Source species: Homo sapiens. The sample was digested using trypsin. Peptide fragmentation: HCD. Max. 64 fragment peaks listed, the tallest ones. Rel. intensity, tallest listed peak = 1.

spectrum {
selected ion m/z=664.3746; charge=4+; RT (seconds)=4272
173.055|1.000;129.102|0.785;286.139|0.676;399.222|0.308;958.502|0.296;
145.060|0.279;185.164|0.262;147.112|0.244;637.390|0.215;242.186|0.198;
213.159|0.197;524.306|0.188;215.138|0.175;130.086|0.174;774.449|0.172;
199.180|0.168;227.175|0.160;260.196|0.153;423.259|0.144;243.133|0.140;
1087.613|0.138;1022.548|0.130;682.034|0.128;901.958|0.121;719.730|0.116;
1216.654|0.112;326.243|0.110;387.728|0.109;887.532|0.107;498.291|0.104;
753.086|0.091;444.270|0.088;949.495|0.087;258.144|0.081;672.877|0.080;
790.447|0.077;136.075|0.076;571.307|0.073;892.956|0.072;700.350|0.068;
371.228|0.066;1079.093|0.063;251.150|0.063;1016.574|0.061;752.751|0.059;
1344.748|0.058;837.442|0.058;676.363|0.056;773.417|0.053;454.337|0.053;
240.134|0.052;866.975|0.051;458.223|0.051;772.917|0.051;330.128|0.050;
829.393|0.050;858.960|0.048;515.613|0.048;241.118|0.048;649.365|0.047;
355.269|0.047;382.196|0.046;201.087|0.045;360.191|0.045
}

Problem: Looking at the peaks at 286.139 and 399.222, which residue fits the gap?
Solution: The gap equals 113.083 and corresponds to leucine or isoleucine (L/I), which has a residue mass of 113.084.

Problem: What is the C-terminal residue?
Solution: The residue is lysine (K).

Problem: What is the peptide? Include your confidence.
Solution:
#1 [Carbamyl]-ELLVLKLEEAEKEAELHLTYLK	99%

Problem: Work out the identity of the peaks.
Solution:
mz,ion
129.102,y1-18
130.086,y1-17
136.075,Imm-Y
145.060,a1
147.112,y1
173.055,b1
185.164,int(LV-28)
199.180,int(LL-28)
201.087,int(EA)
213.159,int(LV)
215.138,int(LT)
227.175,int(LL)
242.186,y2-18
243.133,int(LE)
251.150,int(LH)
258.144,a2
260.196,y2
286.139,b2
326.243,int(LLV)
330.128,int(EEA)
355.269,int(LKL)
371.228,a3
387.728,y6^2
399.222,b3
423.259,y3
444.270,y7^2
454.337,int(LVLK)
458.223,int(EAEK)
498.291,b4
515.613,y13^3
524.306,y4
637.390,y5
672.877,y11^2
682.034,y17^3
719.730,y18^3
752.751,y19^3
753.086,y19^3 13C
772.917,y13^2
773.417,y13^2 13C
774.449,y6
790.447,y20^3
837.442,y14^2
887.532,y7
892.956,y15-18^2
901.958,y15^2
949.495,y16-18^2
958.502,y16^2
1016.574,y8
1022.548,y17^2
1079.093,y18^2
1087.613,y9
1216.654,y10
1344.748,y11

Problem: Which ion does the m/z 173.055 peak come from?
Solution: The ion observed at m/z 173.055 is b1. It represents the first residue (E), charge 1+.